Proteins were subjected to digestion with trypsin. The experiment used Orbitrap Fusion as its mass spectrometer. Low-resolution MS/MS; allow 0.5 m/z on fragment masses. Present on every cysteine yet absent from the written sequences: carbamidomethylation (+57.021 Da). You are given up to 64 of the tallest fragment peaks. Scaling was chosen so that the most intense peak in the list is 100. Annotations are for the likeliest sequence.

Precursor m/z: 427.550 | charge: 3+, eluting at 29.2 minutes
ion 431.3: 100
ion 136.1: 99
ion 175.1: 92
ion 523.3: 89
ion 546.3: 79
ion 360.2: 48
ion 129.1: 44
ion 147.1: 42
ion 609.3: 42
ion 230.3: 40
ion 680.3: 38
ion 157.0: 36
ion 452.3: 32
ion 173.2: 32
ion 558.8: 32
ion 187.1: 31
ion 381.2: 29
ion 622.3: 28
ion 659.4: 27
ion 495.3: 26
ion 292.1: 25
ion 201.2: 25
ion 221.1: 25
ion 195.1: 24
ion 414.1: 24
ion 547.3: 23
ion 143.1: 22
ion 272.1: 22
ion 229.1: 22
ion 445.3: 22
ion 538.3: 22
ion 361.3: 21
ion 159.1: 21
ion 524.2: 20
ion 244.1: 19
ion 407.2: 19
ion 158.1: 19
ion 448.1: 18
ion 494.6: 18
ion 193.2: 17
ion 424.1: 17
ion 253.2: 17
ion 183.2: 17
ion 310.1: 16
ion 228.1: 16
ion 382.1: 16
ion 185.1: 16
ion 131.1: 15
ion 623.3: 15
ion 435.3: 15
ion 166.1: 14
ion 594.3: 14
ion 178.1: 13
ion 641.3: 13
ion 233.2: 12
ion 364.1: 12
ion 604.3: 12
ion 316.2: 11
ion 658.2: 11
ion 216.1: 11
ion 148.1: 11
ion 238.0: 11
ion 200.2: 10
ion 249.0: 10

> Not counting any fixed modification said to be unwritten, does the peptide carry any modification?
None to report.

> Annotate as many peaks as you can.
175.1 y1+, 360.2 y3+, 431.3 y4+, 546.3 y5+, 659.4 y6+, 195.1 b2+, 310.1 b3+, 381.2 b4+, 452.3 b5+, 523.3 b6+, 622.3 b7+, 157.0 y1-H2O+, 272.1 y2-NH3+, 292.1 b3-H2O+, 524.2 b6+ isotope, 547.3 y5+ isotope, 623.3 b7+ isotope

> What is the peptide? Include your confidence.
GHDAAAVLDAANR
Confidence: secure, 99%

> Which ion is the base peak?
The ion y4+ gives the peak at m/z 431.3; it corresponds to the last 4 residues (AANR), charge 1+.

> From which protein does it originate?
Enoyl-CoA hydratase PaaB (MSMEG_5185, A0R2P3), residues 91 to 103.